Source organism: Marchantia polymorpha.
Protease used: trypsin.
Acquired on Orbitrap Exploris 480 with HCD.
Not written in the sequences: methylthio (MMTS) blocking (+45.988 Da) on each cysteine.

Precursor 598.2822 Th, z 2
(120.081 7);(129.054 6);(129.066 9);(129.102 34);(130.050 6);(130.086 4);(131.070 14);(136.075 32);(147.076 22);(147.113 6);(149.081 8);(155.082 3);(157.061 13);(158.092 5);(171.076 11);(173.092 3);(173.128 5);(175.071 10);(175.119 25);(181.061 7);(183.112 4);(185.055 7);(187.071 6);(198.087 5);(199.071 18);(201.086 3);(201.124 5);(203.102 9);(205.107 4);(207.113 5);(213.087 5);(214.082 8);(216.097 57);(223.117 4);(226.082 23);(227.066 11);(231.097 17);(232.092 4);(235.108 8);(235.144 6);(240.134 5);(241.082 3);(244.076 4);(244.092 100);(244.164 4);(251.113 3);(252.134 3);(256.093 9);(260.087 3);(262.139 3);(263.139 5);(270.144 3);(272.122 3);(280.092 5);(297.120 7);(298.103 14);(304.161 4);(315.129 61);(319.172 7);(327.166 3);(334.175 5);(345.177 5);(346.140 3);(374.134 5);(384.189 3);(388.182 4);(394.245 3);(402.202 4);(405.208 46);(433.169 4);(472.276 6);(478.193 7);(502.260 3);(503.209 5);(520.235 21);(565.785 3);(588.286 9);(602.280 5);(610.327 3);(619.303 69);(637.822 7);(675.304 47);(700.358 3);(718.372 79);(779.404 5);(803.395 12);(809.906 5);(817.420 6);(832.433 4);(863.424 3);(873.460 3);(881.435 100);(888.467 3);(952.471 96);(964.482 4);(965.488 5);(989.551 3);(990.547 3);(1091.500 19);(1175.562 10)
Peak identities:
175.119	y1+
304.161	y2+
405.208	y3+
520.235	y4+
619.303	y5+
718.372	y6+
881.435	y7+
952.471	y8+
244.092	b2+
315.129	b3+
478.193	b4+
158.092	y1-NH3+
388.182	y3-NH3+
503.209	y4-NH3+
602.280	y5-NH3+
700.358	y6-H2O+
863.424	y7-H2O+
226.082	b2-H2O+
227.066	b2-NH3+
297.120	b3-H2O+
298.103	b3-NH3+
216.097	a2+
173.092	int EA-CO
201.086	int EA
203.102	int TE-CO
207.113	int AY-CO
213.087	int TE-H2O
231.097	int TE
235.108	int AY
235.144	int YV-CO
263.139	int YV
334.175	int AYV
136.075	imm Y
Ranking:
- NEAYVVDTER, 99%
Modified residues: none; Chemical formula: C50H78N14O20; Neutral mass: 1194.550 Da
Probably mixed in: SSGSSLVGDSIKPGSDGSR/3 at m/z 598.29, with b2+ 175.071, b3+ 232.092, y3+ 319.172, y7+ 675.304, y8+ 803.395, y12+ 1175.562